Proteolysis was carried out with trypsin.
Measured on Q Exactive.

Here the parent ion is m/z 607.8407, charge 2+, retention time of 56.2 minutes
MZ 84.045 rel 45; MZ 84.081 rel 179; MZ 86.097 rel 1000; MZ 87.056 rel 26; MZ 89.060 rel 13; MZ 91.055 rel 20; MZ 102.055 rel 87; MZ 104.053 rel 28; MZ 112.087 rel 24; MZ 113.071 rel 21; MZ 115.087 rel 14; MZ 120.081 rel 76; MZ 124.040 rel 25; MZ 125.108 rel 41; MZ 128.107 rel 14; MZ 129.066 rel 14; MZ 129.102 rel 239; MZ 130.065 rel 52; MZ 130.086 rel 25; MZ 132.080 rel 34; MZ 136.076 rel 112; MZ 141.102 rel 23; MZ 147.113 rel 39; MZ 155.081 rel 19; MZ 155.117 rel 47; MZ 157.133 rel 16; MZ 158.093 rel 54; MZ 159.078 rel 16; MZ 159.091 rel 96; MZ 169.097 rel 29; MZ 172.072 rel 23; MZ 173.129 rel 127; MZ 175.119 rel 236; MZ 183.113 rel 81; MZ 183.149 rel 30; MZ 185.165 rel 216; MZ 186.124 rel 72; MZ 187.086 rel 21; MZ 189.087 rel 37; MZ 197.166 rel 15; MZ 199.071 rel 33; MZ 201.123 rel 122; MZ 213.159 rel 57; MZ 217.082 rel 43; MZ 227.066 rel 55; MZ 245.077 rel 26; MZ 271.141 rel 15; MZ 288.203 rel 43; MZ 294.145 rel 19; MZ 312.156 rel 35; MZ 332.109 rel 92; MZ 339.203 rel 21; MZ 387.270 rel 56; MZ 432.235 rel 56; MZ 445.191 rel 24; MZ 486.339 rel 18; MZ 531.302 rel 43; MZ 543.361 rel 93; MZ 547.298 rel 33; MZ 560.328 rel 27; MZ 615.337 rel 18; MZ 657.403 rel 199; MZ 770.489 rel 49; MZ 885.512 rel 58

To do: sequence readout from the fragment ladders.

Precursor neutral mass is 1213.667 Da (m/z 607.8407, charge state 2+).

Start at 19.018 (water plus a proton) and follow the y series from the C-terminus:
y1 175.119: +156.101 = R
y2 288.203: +113.084 = L/I
y3 387.270: +99.067 = V
y4 486.339: +99.069 = V
y5 543.361: +57.022 = G
y6 657.403: +114.042 = N
y7 770.489: +113.086 = L/I
y8 885.512: +115.023 = D
Last y -> MH+ (whole peptide): 329.16 = residues not identified by this step

The b ladder begins at 1.007 (a proton) and is read from the N-terminus:
b2 201.123: +200.116 = a gap that could be L/I + S, or T + V
b4 445.191: +244.068 = a gap that could be D + E

Joining the ladders at b 201.123 and y 885.512: 129.05 = E

Putting the steps together: [gap 200.116]EDLNGVVLR. This is not a full sequence. Each L may be isoleucine.

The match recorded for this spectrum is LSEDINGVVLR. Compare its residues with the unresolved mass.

The gap of 200.116 is LS, calculated 200.116.
Total: 1213.667 Da calculated, 1213.667 Da from the precursor.

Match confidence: 99%
Fragment annotation:
  175.119 y_1 +R
  288.203 y_2 +L
  387.270 y_3 +V
  486.339 y_4 +V
  543.361 y_5 +G
  657.403 y_6 +N
  770.489 y_7 +I
  885.512 y_8 +D
  201.123 b_2 +LS
  445.191 b_4 +ED
  158.093 y_1-NH3
  183.113 b_2-H2O
  312.156 b_3-H2O
  173.129 a_2
  172.072 int. NG
  185.165 int. VL-CO
  189.087 int. SE-CO
  199.071 int. SE-H2O
  213.159 int. VL
  217.082 int. SE
  227.066 int. ED-H2O
  245.077 int. ED
  271.141 int. NGV
  332.109 int. SED
  84.045 E-H2O immonium
  86.097 L/I immonium
  87.056 N immonium
  102.055 E immonium
  112.087 R-NH3 immonium